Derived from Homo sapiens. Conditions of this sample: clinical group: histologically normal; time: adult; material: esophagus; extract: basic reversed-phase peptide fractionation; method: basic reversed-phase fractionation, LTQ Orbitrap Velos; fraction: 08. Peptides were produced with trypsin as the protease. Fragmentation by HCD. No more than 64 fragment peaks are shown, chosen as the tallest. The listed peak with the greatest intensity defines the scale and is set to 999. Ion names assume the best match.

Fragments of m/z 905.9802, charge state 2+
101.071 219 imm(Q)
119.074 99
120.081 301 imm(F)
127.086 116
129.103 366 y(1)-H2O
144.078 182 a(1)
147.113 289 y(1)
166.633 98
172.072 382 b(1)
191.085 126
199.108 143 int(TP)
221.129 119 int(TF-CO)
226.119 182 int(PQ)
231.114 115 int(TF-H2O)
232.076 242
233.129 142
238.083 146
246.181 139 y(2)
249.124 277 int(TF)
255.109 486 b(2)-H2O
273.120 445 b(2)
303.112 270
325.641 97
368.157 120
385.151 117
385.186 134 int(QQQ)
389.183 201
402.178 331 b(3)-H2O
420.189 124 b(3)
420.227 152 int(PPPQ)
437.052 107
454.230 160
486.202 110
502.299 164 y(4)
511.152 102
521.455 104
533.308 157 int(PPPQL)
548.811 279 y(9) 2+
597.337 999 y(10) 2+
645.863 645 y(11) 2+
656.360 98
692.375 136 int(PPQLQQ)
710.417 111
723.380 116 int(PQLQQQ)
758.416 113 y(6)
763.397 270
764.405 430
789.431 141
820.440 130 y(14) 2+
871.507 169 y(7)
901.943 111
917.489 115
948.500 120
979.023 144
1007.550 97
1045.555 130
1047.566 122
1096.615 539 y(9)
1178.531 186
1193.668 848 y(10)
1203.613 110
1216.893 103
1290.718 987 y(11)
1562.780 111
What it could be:
1. [Carbamyl]-QTFTPPPQLQQQQVK [firm, 99%]
Theoretical neutral mass: 1809.9373 Da
Explained intensity: 67%
From protein: Small proline-rich protein 3 (SPRR3, Q9UBC9)
Protein positions: 8-22
Species: Homo sapiens
Measured neutral mass: 1809.946 Da
Order not fixed by the main ion series: P7-Q8